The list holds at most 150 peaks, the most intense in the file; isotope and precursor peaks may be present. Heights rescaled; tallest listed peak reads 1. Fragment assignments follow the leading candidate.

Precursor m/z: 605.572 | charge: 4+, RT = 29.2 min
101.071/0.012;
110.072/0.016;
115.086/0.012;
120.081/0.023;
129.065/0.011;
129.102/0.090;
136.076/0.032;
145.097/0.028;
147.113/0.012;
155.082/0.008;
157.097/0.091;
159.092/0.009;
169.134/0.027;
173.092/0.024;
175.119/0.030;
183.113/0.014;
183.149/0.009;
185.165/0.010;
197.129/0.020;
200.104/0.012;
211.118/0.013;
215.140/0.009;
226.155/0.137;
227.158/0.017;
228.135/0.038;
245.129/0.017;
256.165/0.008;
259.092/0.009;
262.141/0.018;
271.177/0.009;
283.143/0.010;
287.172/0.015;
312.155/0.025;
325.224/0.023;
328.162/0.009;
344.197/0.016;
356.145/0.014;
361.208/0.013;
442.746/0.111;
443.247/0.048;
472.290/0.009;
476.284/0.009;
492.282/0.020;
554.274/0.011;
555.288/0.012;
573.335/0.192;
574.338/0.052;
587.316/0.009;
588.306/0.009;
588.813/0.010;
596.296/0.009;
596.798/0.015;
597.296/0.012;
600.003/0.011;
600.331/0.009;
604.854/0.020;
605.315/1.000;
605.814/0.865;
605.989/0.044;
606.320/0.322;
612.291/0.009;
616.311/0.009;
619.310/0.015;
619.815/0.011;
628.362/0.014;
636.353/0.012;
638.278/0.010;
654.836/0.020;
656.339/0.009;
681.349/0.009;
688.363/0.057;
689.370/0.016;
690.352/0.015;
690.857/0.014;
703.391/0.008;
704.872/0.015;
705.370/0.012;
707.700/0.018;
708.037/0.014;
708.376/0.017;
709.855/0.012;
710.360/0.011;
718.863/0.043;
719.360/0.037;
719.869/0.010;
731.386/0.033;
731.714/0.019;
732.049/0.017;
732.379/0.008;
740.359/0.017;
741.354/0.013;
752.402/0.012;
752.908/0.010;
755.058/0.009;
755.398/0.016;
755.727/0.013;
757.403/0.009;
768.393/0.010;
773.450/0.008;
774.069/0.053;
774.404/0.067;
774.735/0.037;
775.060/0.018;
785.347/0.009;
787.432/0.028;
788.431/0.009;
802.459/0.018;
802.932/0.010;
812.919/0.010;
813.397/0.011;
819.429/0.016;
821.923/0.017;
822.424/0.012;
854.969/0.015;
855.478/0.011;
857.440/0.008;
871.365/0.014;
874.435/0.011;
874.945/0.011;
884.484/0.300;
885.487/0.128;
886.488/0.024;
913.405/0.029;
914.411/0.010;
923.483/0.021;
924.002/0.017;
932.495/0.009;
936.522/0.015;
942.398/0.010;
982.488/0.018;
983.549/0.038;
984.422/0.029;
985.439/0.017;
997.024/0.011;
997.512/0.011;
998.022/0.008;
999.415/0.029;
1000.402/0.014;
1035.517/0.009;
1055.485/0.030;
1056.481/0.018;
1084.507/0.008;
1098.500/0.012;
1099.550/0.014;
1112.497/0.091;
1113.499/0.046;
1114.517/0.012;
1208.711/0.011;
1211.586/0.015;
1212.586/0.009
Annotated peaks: 175.119 -> y1, 476.284 -> y4, 573.335 -> y5, 287.172 -> y5(2+), 688.363 -> y6, 787.432 -> y7, 884.484 -> y8, 442.746 -> y8(2+), 983.549 -> y9, 492.282 -> y9(2+), 1208.711 -> y11, 854.969 -> y15(2+), 923.483 -> y16(2+), 997.024 -> y17(2+), 707.700 -> y19(3+), 731.386 -> y20(3+), 755.058 -> y21(3+), 774.069 -> y22(3+), 157.097 -> b2, 228.135 -> b3, 1098.500 -> b11, 1211.586 -> b12, 718.863 -> b14(2+), 768.393 -> b15(2+), 616.311 -> b18(3+), 271.177 -> y2-NH3, 709.855 -> b14-H2O(2+), 857.440 -> b17-H2O(2+), 129.102 -> a2, 101.071 -> int GA-CO, 129.065 -> int GA, 169.134 -> int VP-CO, 197.129 -> int VP, 200.104 -> int GAA, 226.155 -> int PK, 259.092 -> int EE, 312.155 -> int PVD, 325.224 -> int PKV, 110.072 -> imm(H), 120.081 -> imm(F), 227.158 -> int PK M+1, 443.247 -> y8(2+) M+1, 574.338 -> y5 M+1, 689.370 -> y6 M+1, 708.037 -> y19(3+) M+1, 708.376 -> y19(3+) M+2, 710.360 -> b14-H2O(2+) M+1, 719.360 -> b14(2+) M+1, 731.714 -> y20(3+) M+1, 732.049 -> y20(3+) M+2, 732.379 -> y20(3+) M+3, 755.398 -> y21(3+) M+1, 755.727 -> y21(3+) M+2, 774.404 -> y22(3+) M+1, 774.735 -> y22(3+) M+2, 788.431 -> y7 M+1, 855.478 -> y15(2+) M+1, 885.487 -> y8 M+1, 886.488 -> y8 M+2, 1212.586 -> b12 M+1
Call: VGAAGAFHEEELPKVPVDPTSLR
How sure: very strong
Monoisotopic mass: 2418.2543 Da
Matched intensity: 38%
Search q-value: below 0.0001
Source protein: MotA/TolQ/ExbB proton channel (Amuc_1238, B2URH8)
Protein positions: 236-258
Taxon: Akkermansia muciniphila
Order taken from the database: G5-A6, P13-K14, T20-L22

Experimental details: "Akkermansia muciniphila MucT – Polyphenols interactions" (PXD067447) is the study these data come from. Sample species: Akkermansia muciniphila ATCC BAA-835. Sample conditions: strain: MucT (ATCC BAA-835); material: cells; medium: basal medium; treatment: vehicle control; time: 21 h. The peptides result from digestion with trypsin. The fragmentation method was HCD, and the measurements were made on Orbitrap Exploris 480.